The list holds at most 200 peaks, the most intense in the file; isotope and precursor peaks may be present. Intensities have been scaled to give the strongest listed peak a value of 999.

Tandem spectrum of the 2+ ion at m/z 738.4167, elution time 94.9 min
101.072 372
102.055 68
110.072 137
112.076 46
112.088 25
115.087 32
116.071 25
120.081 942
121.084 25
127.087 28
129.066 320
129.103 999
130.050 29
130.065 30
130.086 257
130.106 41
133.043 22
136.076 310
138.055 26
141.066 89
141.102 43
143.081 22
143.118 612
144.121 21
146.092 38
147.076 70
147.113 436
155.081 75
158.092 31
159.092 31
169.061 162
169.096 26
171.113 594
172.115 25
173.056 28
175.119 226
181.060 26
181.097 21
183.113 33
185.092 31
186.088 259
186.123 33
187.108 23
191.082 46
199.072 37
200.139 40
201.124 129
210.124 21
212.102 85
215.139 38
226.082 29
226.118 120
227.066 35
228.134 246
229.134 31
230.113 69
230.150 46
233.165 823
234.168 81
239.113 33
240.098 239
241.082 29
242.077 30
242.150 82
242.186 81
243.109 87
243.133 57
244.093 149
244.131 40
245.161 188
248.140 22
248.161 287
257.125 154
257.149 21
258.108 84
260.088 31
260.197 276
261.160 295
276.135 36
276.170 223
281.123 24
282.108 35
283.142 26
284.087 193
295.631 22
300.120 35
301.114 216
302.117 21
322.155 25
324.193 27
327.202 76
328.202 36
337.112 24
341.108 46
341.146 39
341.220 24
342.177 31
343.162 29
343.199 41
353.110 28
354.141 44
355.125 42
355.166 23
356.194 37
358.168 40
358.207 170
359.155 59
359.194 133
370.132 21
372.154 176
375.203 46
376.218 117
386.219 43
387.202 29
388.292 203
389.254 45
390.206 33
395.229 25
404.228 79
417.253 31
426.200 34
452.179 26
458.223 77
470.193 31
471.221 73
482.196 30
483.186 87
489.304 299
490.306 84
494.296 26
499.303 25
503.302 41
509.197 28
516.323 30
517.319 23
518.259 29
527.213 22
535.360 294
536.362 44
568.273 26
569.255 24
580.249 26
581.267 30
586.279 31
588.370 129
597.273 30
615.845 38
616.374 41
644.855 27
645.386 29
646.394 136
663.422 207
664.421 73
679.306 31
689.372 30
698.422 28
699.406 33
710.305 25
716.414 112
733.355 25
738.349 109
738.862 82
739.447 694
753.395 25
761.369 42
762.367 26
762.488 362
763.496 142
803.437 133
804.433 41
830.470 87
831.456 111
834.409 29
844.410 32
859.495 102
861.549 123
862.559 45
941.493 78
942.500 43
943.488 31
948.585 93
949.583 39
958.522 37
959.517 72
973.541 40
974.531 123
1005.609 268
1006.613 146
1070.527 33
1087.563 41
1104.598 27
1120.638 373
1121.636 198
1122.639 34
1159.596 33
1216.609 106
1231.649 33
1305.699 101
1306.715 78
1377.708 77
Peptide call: VAGQDGSVVQFKIK
Probability: 99%
Next best: none close
Modifications: none; Theoretical neutral mass: 1474.8144 Da; Intensity explained: 45%; Bonds covered: 12 of 13; Measured neutral mass: 1474.819 Da
Peaks accounted for: 101.072 Imm-Q; 120.081 Imm-F; 121.084 Imm-F 13C; 129.103 y1-H2O; 130.086 y1-NH3; 143.118 a2; 144.121 a2 13C; 147.113 y1; 171.113 b2; 172.115 b2 13C; 200.139 a3; 210.124 b3-H2O; 226.118 int GSV-H2O; 228.134 b3; 242.077 int DGS-H2O; 242.186 y2-H2O; 244.131 int GSV; 257.125 int AGQ; 260.088 int DGS; 260.197 y2; 301.114 int GQD; 302.117 int GQD 13C; 327.202 int VVQ; 328.202 int VVQ 13C; 343.199 int GSVV; 356.194 b4; 359.155 int DGSV; 372.154 int AGQD; 375.203 int VQF; 388.292 y3; 389.254 int FKI; 404.228 int QFK; 471.221 b5; 503.302 y9^2+; 535.360 y4; 536.362 y4 13C; 615.845 y11-H2O^2+; 644.855 y12-NH3^2+; 646.394 y5-NH3; 663.422 y5; 664.421 y5 13C; 762.488 y6; 763.496 y6 13C; 861.549 y7; 862.559 y7 13C; 948.585 y8; 949.583 y8 13C; 1005.609 y9; 1006.613 y9 13C; 1070.527 b11-H2O; 1120.638 y10; 1121.636 y10 13C; 1122.639 y10 13C2

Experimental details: Sample from Homo sapiens. The sample: material: peripheral blood mononuclear cells; treatment: untreated control; extract: nuclear proteins; method: Q Exactive LC-MS/MS. Digestion was done with trypsin. Precursors were fragmented using HCD.